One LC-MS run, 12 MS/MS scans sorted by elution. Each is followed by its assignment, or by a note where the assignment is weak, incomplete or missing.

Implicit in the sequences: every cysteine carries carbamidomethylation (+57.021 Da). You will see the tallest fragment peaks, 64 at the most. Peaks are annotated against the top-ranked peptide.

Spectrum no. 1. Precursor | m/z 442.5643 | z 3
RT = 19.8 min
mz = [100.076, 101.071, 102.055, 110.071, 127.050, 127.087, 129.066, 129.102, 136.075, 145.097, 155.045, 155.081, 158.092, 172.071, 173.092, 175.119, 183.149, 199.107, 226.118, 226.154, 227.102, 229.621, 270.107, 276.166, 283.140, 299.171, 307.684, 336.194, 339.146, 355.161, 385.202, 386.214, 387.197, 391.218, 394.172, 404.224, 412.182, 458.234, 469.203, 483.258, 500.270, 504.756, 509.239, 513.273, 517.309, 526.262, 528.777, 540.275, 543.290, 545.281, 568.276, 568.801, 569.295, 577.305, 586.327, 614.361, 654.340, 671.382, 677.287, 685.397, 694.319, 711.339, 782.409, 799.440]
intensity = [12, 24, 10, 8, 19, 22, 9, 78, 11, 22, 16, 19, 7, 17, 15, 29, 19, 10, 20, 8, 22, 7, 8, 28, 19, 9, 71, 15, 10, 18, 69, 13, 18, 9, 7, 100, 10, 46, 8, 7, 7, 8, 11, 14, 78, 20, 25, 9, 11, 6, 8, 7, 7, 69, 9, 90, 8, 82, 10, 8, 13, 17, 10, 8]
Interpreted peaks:
y1+: 175.12
y4+: 458.23
y4++: 229.62
y5+: 586.33
y6+: 685.40
y9++: 500.27
y10++: 528.78
y11++: 577.31
y11+++: 385.20
b2+: 173.09
b10++: 483.26
y1-NH3+: 158.09
y5-NH3+: 569.30
b2-H2O+: 155.08
a2+: 145.10
immonium Q: 101.07
immonium E: 102.06
First choice: ATPGDAQVKPGER (firm)
Mods: none; Chemical formula: C55H92N18O20; Measured neutral mass: 1324.671 Da

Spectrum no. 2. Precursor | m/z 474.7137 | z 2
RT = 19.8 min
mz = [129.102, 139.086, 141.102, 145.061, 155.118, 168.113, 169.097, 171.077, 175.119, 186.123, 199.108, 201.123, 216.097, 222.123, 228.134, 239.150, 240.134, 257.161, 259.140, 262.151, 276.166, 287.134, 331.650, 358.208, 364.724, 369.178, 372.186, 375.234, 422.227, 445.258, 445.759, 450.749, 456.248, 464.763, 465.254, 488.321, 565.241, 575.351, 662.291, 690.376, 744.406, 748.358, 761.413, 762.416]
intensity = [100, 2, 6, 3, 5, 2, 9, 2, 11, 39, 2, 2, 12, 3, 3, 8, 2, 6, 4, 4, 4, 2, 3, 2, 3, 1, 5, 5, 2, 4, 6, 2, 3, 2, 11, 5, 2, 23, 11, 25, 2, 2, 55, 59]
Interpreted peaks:
y1+: 175.12
y2+: 262.15
y5+: 565.24
y6+: 662.29
y6++: 331.65
b2+: 145.06
b3+: 216.10
b4+: 287.13
a4+: 259.14
First choice: SGAAPMGDSR (fair)
Measured neutral mass: 947.413 Da
Another precursor seems to contribute: GKADSLVTR, charge 2, m/z 473.77; its peaks: b2+ 186.12, b3+ 257.16, y2+ 276.17, b4+ 372.19, y3+ 375.23, y4+ 488.32, y5+ 575.35, y6+ 690.38, y7+ 761.41

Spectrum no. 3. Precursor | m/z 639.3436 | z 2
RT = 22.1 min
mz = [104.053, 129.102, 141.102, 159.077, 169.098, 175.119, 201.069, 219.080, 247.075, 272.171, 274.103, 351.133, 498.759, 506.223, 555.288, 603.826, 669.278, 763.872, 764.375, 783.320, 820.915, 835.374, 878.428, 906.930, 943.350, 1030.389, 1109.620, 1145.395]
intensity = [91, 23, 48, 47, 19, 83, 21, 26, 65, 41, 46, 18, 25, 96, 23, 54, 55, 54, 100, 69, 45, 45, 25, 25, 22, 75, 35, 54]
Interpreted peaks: no ion series assigned
First choice: no confident match
Measured neutral mass: 1276.673 Da

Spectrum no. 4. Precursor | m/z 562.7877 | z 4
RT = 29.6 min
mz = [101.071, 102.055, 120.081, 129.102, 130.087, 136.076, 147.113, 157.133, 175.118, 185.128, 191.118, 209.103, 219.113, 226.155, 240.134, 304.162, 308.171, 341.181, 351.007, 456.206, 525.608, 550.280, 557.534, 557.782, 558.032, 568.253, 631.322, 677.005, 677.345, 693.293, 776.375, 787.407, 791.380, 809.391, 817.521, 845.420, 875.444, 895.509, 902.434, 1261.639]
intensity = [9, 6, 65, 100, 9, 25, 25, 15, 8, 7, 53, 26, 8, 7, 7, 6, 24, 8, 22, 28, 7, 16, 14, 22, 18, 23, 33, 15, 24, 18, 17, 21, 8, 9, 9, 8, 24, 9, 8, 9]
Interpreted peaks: no ion series assigned
First choice: unknown
Measured neutral mass: 2247.122 Da

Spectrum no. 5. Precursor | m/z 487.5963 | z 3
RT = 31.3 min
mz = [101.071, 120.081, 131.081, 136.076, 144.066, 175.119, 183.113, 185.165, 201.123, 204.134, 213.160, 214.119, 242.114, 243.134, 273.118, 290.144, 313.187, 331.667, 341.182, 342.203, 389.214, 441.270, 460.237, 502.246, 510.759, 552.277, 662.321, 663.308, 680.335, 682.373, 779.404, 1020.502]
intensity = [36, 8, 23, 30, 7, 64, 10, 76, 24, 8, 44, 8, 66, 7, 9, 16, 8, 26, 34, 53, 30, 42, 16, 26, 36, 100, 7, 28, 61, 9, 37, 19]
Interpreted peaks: no ion series assigned
First choice: unassigned
Measured neutral mass: 1459.767 Da

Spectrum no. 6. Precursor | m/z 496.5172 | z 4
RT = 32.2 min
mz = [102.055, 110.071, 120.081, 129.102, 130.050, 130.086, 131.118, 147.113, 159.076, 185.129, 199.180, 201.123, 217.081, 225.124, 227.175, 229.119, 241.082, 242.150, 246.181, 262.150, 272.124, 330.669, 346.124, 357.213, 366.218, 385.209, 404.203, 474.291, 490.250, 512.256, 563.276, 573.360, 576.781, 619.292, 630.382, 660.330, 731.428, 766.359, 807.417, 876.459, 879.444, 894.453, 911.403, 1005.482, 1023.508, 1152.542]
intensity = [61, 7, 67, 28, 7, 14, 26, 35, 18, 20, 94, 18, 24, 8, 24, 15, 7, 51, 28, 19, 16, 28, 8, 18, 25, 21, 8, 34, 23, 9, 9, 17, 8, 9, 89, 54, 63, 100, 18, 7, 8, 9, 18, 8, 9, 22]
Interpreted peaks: no ion series assigned
First choice: no peptide assigned
Measured neutral mass: 1982.040 Da

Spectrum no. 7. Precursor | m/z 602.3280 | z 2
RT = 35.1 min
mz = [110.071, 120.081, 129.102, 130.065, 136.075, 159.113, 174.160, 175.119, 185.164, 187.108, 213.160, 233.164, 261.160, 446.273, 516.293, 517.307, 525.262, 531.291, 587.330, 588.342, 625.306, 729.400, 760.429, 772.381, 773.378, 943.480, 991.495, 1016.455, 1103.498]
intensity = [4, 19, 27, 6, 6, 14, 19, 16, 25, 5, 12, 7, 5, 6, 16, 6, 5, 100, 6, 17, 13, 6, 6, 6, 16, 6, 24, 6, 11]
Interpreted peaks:
y1+: 175.12
y4+: 516.29
y5+: 587.33
y7+: 729.40
y9+: 991.50
b2+: 213.16
a2+: 185.16
immonium F: 120.08
First choice: VIFDAAAPPFR (good)
Mods: none; Chemical formula: C58H86N14O14; Measured neutral mass: 1202.641 Da

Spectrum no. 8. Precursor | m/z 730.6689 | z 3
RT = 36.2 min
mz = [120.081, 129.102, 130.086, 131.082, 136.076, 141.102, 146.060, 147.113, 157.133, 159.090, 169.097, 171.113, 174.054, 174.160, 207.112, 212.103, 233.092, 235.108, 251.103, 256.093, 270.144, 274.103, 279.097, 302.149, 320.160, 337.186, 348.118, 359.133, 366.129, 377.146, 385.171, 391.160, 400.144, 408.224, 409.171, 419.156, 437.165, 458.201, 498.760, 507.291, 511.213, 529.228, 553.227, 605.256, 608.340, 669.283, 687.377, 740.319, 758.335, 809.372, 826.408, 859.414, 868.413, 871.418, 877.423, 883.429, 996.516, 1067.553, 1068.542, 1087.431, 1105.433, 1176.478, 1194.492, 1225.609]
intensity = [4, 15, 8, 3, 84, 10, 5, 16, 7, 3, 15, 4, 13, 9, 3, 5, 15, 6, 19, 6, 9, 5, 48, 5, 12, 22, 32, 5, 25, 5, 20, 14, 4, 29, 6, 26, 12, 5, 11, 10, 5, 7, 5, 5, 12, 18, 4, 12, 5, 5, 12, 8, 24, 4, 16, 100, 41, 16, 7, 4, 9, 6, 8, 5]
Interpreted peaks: no ion series assigned
First choice: no confident match
Measured neutral mass: 2188.985 Da

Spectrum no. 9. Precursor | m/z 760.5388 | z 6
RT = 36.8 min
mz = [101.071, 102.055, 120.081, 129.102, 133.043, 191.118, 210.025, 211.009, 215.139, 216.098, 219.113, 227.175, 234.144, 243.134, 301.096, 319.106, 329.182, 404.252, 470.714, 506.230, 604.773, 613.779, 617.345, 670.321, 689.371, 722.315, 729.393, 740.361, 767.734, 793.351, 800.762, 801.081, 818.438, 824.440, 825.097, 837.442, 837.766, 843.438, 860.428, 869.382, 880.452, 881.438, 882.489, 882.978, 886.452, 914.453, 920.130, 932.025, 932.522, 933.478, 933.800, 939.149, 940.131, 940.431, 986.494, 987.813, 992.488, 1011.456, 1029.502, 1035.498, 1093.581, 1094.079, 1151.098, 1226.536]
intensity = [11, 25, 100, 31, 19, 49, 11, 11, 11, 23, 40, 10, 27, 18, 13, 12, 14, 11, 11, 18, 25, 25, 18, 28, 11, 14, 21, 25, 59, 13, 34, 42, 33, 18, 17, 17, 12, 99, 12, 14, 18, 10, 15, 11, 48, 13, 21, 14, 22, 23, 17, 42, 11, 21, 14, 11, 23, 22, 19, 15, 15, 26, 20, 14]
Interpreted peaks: no ion series assigned
First choice: no confident match
Measured neutral mass: 4557.189 Da

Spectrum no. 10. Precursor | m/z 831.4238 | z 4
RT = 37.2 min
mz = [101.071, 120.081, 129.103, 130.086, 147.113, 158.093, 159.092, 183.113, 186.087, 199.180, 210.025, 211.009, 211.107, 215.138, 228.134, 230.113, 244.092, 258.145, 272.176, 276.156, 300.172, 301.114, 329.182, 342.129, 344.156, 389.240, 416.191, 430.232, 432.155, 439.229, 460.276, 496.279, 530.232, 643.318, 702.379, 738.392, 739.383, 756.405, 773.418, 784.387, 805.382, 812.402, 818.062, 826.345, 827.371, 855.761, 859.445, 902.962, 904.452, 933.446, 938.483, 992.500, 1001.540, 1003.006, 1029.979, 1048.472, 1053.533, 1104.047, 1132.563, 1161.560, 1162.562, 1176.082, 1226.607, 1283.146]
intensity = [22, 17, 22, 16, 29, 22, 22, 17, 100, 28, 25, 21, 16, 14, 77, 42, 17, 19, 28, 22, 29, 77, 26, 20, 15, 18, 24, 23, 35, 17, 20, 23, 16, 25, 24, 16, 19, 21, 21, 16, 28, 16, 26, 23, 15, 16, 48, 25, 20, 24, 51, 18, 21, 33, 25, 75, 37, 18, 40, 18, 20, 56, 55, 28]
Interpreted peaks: no ion series assigned
First choice: no peptide assigned
Measured neutral mass: 3321.666 Da

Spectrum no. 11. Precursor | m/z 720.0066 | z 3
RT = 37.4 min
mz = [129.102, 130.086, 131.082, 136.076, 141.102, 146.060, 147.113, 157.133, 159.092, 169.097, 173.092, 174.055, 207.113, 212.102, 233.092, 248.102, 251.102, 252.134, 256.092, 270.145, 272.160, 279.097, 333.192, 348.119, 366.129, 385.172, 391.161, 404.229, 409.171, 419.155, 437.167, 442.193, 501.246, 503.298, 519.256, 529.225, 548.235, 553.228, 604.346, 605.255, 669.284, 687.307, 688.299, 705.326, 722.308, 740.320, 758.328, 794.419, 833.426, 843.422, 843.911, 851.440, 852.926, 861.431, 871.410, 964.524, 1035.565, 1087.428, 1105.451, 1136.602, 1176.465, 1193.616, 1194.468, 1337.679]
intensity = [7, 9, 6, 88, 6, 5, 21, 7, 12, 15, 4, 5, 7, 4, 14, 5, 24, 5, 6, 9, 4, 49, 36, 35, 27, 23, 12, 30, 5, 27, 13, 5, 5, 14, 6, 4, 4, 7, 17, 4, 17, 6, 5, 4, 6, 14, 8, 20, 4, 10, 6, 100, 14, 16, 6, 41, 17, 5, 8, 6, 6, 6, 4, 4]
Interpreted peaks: no ion series assigned
First choice: no confident match
Measured neutral mass: 2156.998 Da

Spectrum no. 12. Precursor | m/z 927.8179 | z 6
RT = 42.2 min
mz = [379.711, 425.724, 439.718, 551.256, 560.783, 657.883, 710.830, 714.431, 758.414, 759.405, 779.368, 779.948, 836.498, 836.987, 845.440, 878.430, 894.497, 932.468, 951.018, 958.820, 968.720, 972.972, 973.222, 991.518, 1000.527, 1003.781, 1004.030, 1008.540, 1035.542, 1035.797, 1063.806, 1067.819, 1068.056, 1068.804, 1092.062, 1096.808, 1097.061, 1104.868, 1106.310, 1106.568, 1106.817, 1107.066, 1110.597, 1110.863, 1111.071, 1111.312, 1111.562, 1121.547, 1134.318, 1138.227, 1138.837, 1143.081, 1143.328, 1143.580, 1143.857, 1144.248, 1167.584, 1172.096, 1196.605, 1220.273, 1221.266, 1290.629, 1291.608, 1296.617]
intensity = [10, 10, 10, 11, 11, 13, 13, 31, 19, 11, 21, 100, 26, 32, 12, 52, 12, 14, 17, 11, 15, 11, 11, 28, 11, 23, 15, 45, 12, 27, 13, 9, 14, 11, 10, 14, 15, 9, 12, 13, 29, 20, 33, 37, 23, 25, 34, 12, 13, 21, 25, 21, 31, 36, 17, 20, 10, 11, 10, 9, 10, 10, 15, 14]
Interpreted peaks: no ion series assigned
First choice: no reliable match
Measured neutral mass: 5560.864 Da

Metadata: Sampled organism(s): Toxoplasma gondii RH. The study sought to identify conoid-associated proteins in Toxoplasma gondii tachyzoites by proximity biotinylation (BioID). Three apical bait proteins (SAS6L, RNG2, MORN3) were fused to the biotin ligase BirA*, and streptavidin-enriched proteins were compared with those from the untagged parental line by label-free spectral counting. Sample details: strain: RH Δku80 TATi; material: tachyzoites; treatment: biotin; dose: 150 µM; time: 24 h; medium: ED1 medium in human foreskin fibroblasts; extract: streptavidin pulldown. Proteins were subjected to digestion with trypsin. Instrument: Q Exactive.